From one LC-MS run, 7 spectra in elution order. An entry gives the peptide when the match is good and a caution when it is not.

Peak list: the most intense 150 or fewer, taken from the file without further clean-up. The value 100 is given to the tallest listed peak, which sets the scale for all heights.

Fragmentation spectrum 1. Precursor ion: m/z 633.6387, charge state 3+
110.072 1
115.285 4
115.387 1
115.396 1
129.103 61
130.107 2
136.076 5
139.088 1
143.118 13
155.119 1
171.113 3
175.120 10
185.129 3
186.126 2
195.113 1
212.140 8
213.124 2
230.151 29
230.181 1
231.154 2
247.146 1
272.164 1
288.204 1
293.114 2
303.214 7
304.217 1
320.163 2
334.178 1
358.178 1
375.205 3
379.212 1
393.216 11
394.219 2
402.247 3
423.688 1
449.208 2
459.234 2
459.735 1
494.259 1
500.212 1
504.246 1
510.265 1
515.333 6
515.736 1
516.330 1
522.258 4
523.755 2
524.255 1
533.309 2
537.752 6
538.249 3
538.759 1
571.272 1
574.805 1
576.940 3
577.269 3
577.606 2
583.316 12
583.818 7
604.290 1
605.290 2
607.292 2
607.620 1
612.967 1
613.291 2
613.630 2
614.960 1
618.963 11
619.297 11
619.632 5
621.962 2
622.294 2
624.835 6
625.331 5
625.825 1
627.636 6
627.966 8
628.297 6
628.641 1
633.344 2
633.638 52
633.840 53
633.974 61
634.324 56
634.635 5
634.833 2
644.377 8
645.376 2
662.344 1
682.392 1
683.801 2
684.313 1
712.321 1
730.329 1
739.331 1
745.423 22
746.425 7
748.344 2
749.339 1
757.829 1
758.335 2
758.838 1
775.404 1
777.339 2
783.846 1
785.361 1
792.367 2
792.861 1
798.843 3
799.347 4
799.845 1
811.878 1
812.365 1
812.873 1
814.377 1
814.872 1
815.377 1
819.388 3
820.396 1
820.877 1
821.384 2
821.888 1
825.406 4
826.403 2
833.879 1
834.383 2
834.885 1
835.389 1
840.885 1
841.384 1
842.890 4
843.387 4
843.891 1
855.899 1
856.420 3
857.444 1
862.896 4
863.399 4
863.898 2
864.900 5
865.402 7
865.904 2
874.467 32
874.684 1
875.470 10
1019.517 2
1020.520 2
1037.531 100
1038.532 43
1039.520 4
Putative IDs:
- GITINTAHVEYETEKR with a calcium ion in place of two protons (+37.947 Da); the site is not settled (30%)
Peak assignments:
m/z 110.072: imm(H)
m/z 136.076: imm(Y)
m/z 143.118: a2
m/z 171.113: b2
m/z 175.120: y1
m/z 272.164: b3
m/z 303.214: y2
m/z 304.217: y2 13C
m/z 533.309: y4
m/z 537.752: b10++
m/z 538.249: b10++ 13C
m/z 576.940: y14+++
m/z 577.269: y14+++ 13C
m/z 577.606: y14+++ 13C2
m/z 583.316: b6-NH3
m/z 627.636: prec-H2O+++
m/z 627.966: prec-H2O+++ 13C
m/z 628.297: prec-H2O+++ 13C2
m/z 633.638: prec+++
m/z 633.974: prec+++ 13C
m/z 662.344: y5
m/z 683.801: b12++
m/z 757.829: y12++
m/z 758.335: y12++ 13C
m/z 758.838: y12++ 13C2
m/z 798.843: b14++
m/z 799.347: b14++ 13C
m/z 799.845: b14++ 13C2
m/z 814.377: y13++
m/z 814.872: y13++ 13C
m/z 815.377: y13++ 13C2
m/z 825.406: y6
m/z 826.403: y6 13C
m/z 855.899: y14-H2O++
m/z 862.896: b15++
m/z 863.399: b15++ 13C
m/z 863.898: b15++ 13C2
m/z 864.900: y14++
m/z 865.402: y14++ 13C
m/z 865.904: y14++ 13C2

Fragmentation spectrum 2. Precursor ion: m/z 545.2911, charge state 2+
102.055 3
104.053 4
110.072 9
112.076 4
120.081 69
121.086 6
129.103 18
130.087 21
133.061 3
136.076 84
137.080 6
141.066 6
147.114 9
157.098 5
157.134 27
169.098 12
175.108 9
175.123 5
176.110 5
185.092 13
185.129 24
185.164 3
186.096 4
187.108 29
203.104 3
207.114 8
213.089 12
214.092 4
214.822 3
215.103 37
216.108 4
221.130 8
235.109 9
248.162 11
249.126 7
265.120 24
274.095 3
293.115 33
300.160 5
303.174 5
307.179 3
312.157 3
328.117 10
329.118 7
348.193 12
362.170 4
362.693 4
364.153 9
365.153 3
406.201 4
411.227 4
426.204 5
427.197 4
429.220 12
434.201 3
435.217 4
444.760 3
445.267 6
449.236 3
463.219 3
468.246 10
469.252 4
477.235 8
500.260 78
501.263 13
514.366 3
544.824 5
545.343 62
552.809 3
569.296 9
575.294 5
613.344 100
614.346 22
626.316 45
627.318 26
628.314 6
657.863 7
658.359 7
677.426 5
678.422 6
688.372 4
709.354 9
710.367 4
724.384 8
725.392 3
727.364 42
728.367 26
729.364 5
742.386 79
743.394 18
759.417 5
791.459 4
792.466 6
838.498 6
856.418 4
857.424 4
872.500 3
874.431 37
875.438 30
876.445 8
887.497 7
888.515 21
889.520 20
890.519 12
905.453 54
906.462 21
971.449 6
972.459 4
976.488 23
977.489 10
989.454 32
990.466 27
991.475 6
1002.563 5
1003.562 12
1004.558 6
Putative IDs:
- LAYEIAH(+15.99)TR (75%)
Peak assignments:
m/z 102.055: imm(E)
m/z 110.072: imm(H)
m/z 136.076: imm(Y)
m/z 137.080: imm(Y) 13C
m/z 157.134: a2
m/z 185.129: b2
m/z 207.114: int. AY-CO
m/z 235.109: int. AY
m/z 265.120: int. YE-CO
m/z 293.115: int. YE
m/z 307.179: y5++
m/z 348.193: b3
m/z 362.693: y6-H2O++
m/z 364.153: int. AYE
m/z 365.153: int. AYE 13C
m/z 406.201: int. YEI
m/z 429.220: y3
m/z 477.235: b4
m/z 500.260: y4
m/z 501.263: y4 13C
m/z 613.344: y5
m/z 614.346: y5 13C
m/z 742.386: y6
m/z 743.394: y6 13C
m/z 905.453: y7
m/z 906.462: y7 13C
m/z 976.488: y8
m/z 977.489: y8 13C

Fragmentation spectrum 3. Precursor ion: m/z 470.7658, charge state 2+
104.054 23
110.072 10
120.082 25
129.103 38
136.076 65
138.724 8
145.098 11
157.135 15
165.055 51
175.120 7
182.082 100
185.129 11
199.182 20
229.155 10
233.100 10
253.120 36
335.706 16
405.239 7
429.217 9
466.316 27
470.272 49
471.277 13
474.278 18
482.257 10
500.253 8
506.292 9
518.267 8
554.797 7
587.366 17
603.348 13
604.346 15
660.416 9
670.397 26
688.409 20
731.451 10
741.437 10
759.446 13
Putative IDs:
- KITMLTAY (99%)
Modifications: none; Bonds covered: 4 of 7; Protein match: 3-methyl-2-oxobutanoate hydroxymethyltransferase (panB, A0A1M6DZG1)
Peak assignments:
m/z 104.054: imm(M)
m/z 136.076: imm(Y)
m/z 182.082: y1
m/z 253.120: y2
m/z 335.706: b6-H2O++
m/z 474.278: b4
m/z 587.366: b5
m/z 660.416: a6
m/z 670.397: b6-H2O
m/z 688.409: b6
m/z 731.451: a7
m/z 741.437: b7-H2O
m/z 759.446: b7

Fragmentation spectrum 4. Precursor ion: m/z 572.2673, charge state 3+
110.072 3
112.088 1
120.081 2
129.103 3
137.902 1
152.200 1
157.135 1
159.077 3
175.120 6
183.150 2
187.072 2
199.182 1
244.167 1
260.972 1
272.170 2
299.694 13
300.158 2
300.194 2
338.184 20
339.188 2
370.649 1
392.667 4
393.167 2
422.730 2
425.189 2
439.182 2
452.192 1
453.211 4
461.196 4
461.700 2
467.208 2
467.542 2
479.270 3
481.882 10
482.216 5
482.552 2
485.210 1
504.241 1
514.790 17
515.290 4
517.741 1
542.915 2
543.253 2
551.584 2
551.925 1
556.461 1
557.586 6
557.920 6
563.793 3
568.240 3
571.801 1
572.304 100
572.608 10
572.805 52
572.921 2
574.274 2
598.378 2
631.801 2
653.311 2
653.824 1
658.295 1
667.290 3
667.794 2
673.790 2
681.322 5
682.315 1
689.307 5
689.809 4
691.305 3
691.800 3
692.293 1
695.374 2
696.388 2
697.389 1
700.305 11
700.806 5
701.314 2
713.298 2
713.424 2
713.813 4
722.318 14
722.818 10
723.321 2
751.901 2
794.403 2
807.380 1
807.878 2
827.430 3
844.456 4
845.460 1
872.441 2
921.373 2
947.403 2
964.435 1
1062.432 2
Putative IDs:
- TGIPFTEHLIDDYR + a calcium ion in place of two protons (+37.947 Da) (site open) (90%)
Peak assignments:
m/z 110.072: imm(H)
m/z 112.088: imm(R-NH3)
m/z 120.081: imm(F)
m/z 159.077: b2
m/z 175.120: y1
m/z 244.167: a3
m/z 338.184: y2
m/z 339.188: y2 13C
m/z 452.192: b8-H2O++
m/z 453.211: y3
m/z 461.196: b8++
m/z 461.700: b8++ 13C
m/z 481.882: y11+++
m/z 482.216: y11+++ 13C
m/z 482.552: y11+++ 13C2
m/z 517.741: b9++
m/z 568.240: y4
m/z 574.274: b10++
m/z 631.801: b11++
m/z 673.790: y10++
m/z 681.322: y5
m/z 689.307: b12++
m/z 689.809: b12++ 13C
m/z 713.813: y11-NH3++
m/z 722.318: y11++
m/z 722.818: y11++ 13C
m/z 723.321: y11++ 13C2
m/z 794.403: y6
m/z 807.380: y13++
m/z 807.878: y13++ 13C
m/z 921.373: b8

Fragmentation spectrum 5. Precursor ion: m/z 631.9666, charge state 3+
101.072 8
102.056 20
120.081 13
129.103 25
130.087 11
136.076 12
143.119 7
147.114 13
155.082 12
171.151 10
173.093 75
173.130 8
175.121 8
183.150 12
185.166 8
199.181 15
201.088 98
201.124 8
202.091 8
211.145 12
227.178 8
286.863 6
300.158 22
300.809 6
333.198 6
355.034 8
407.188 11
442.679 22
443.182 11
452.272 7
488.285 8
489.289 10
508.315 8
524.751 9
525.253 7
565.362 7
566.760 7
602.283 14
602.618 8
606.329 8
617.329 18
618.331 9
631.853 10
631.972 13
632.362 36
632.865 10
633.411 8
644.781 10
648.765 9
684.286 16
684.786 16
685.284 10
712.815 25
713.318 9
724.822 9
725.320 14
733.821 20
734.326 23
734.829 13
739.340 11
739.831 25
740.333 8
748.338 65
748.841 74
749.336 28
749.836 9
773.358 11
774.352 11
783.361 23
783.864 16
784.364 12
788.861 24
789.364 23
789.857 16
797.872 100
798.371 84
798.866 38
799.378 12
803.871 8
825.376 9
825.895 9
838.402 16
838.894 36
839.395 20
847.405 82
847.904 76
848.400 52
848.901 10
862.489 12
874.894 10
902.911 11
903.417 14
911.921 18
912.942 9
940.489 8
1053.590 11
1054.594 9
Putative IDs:
- AEVVAFNDLYQLGSMAK with a calcium ion in place of two protons (+37.947 Da) (unlocalised) (90%)
Protein match: Ribosome-binding ATPase YchF (ychF, A0A1M6IJ80)
Peak assignments:
m/z 101.072: imm(Q)
m/z 102.056: imm(E)
m/z 120.081: imm(F)
m/z 129.103: y1-H2O
m/z 130.087: y1-NH3
m/z 136.076: imm(Y)
m/z 147.114: y1
m/z 173.093: a2
m/z 201.088: b2
m/z 201.124: y2-NH3
m/z 202.091: b2 13C
m/z 300.158: b3
m/z 606.329: y6
m/z 617.329: b6
m/z 618.331: b6 13C
m/z 712.815: y12++
m/z 713.318: y12++ 13C
m/z 739.340: y13-H2O++
m/z 739.831: y13-NH3++
m/z 740.333: y13-NH3++ 13C
m/z 748.338: y13++
m/z 748.841: y13++ 13C
m/z 749.336: y13++ 13C2
m/z 749.836: y13++ 13C3
m/z 788.861: y14-H2O++
m/z 789.364: y14-H2O++ 13C
m/z 797.872: y14++
m/z 798.371: y14++ 13C
m/z 798.866: y14++ 13C2
m/z 838.402: y15-H2O++
m/z 838.894: y15-NH3++
m/z 839.395: y15-NH3++ 13C
m/z 847.405: y15++
m/z 847.904: y15++ 13C
m/z 848.400: y15++ 13C2
m/z 848.901: y15++ 13C3
m/z 902.911: y16-H2O++
m/z 903.417: y16-NH3++
m/z 911.921: y16++

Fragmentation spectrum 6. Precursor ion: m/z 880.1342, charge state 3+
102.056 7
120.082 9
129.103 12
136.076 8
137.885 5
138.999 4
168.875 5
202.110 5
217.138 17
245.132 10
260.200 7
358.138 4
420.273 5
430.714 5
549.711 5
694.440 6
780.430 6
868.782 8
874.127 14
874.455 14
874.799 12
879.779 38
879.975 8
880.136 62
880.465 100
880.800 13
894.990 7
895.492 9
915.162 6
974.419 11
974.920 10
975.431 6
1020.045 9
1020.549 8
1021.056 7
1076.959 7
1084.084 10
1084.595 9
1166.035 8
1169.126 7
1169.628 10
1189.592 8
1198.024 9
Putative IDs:
- NGEGIQHIAFRVENLEQALEELK selected as M+1 (90%)
Modifications: none; Bonds covered: 6 of 22; Protein match: Methylmalonyl-CoA epimerase (SAMN02745219_00418, A0A1M6BJE1)
Peak assignments:
m/z 102.056: imm(E)
m/z 120.082: imm(F)
m/z 129.103: y1-H2O
m/z 260.200: y2
m/z 358.138: b4
m/z 874.127: prec-NH3+++
m/z 874.455: prec-NH3+++ 13C
m/z 894.990: y15++
m/z 895.492: y15++ 13C
m/z 1020.045: y17++
m/z 1020.549: y17++ 13C
m/z 1021.056: y17++ 13C2
m/z 1084.084: y18++
m/z 1084.595: y18++ 13C
m/z 1169.126: y20++
m/z 1169.628: y20++ 13C
m/z 1189.592: b21++

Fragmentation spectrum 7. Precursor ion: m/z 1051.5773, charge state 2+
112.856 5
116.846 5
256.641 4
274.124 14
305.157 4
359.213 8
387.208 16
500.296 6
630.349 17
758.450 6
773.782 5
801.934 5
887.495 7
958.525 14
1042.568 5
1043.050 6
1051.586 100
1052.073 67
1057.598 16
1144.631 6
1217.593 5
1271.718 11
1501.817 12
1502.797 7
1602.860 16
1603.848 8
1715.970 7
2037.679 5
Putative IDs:
- AAMILTTETLVAEKPEKEK (99%)
Modifications: none; Bonds covered: 10 of 18
Peak assignments:
m/z 274.124: b3
m/z 359.213: a4
m/z 387.208: b4
m/z 500.296: b5
m/z 630.349: y5
m/z 758.450: y6
m/z 801.934: y14++
m/z 887.495: y7
m/z 958.525: y8
m/z 1042.568: prec-H2O++
m/z 1043.050: prec-NH3++
m/z 1051.586: prec++
m/z 1057.598: y9
m/z 1144.631: b11
m/z 1271.718: y11
m/z 1501.817: y13
m/z 1602.860: y14
m/z 1715.970: y15

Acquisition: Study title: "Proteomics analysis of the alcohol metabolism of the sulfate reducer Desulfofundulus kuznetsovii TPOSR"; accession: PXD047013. The sample was prepared from Desulfofundulus sp. TPOSR. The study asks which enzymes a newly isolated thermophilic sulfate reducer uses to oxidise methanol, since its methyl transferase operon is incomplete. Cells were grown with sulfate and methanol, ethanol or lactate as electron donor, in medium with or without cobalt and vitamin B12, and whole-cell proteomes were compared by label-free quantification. Sample conditions: strain: TPOSR (DSM 110707); genome: GCF_011393055.1; material: cells; treatment: lactate (20 mM) as electron donor; time: mid-exponential phase. Proteolysis: trypsin. Setup: Orbitrap Exploris 480, HCD.